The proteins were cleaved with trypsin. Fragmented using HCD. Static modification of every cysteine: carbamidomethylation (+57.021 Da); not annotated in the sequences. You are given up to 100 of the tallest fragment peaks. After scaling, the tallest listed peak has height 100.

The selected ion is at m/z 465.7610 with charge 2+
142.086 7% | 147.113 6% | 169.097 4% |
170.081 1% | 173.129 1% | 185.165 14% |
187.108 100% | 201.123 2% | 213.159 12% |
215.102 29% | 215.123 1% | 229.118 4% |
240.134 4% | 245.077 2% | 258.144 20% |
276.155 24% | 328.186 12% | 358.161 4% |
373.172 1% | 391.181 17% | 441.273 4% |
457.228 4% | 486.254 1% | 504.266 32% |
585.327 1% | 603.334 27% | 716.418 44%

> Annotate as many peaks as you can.
147.113 -> y1 +K | 276.155 -> y2 +E | 391.181 -> y3 +D | 504.266 -> y4 +L | 603.334 -> y5 +V | 716.418 -> y6 +L | 215.102 -> b2 +DV | 328.186 -> b3 +L | 258.144 -> y2-H2O | 373.172 -> y3-H2O | 486.254 -> y4-H2O | 585.327 -> y5-H2O | 187.108 -> a2 | 185.165 -> int. VL-CO | 201.123 -> int. LD-CO | 213.159 -> int. VL | 229.118 -> int. LD | 245.077 -> int. DE | 358.161 -> int. LDE | 441.273 -> int. LVLD | 457.228 -> int. VLDE

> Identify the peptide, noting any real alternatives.
1) DVLVLDEK, 0.99

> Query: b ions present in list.
b2 and b3.

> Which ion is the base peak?
The identity of the m/z 187.108 peak is a2: the first 2 residues (DV), charge 1+, minus CO.